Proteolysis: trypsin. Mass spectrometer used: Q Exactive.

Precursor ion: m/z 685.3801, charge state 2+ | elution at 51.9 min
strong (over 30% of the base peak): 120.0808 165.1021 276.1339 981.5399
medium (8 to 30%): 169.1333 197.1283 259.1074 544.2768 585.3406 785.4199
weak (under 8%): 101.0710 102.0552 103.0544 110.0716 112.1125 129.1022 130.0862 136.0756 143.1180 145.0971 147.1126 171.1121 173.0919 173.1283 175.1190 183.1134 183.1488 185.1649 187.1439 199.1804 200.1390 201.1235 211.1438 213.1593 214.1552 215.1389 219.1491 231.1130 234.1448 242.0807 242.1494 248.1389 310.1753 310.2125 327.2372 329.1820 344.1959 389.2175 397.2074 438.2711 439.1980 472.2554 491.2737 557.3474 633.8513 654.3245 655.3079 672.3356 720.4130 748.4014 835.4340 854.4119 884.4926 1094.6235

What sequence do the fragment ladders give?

Precursor (2+) at m/z 685.3801: neutral mass 1368.746 Da.

y series from the C-terminal end, starting value H2O + H+ (19.018):
y1 147.1126: +128.0948 = K
y2 234.1448: +87.0322 = S
y3 397.2074: +163.0626 = Y
y4 544.2768: +147.0694 = F
y5 672.3356: +128.0588 = Q
y6 785.4199: +113.0843 = L/I
y7 884.4926: +99.0727 = V
y8 981.5399: +97.0473 = P
y9 1094.6235: +113.0836 = L/I
Going from the last y ion to the whole peptide (MH+): 275.13 = a gap (could be F + Q, or K + M(+15.99), in either order)

b series | from N-terminus | start H+ (1.007):
b2 276.1339: +275.1266 = a gap (could be F + Q, or K + M(+15.99), in either order)
b3 389.2175: +113.0836 = L/I
b5 585.3406: +196.1231 = a gap (could be P + V, in either order)

Reading, N- to C-terminus: [gap 275.1266]LPVLQFYSK (unresolved stretches are given as masses). L is written for L/I.

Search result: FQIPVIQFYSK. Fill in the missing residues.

FQ weighs 275.127, for the gap of 275.1266.
The peptide's calculated mass is 1368.744 Da.

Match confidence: near certain
Assigned peaks: 276.1339 [b2]; 120.0808 [imm(F)]; 981.5399 [y8]; 259.1074 [b2-NH3]; 197.1283 [internal PV]; 169.1333 [internal PV-CO]; 585.3406 [b5]; 785.4199 [y6]; 544.2768 [y4]; 389.2175 [b3]; 438.2711 [internal QIPV]; 129.1022 [y1-H2O]; 1094.6235 [y9]; 672.3356 [y5]; 136.0756 [imm(Y)]; 310.2125 [internal IPV]; 248.1389 [a2]; 491.2737 [y8²⁺]; 242.1494 [internal QI]; 147.1126 [y1]; 748.4014 [internal PVIQFY]; 655.3079 [y5-NH3]; 397.2074 [y3]; 234.1448 [y2]; 884.4926 [y7]; 130.0862 [y1-NH3]; 211.1438 [internal IP]; 183.1488 [internal IP-CO]; 214.1552 [internal QI-CO]; 101.0710 [imm(Q)]; 557.3474 [a5]; 439.1980 [internal QFY]; 185.1649 [internal VI-CO]; 654.3245 [y5-H2O]; 213.1593 [internal VI]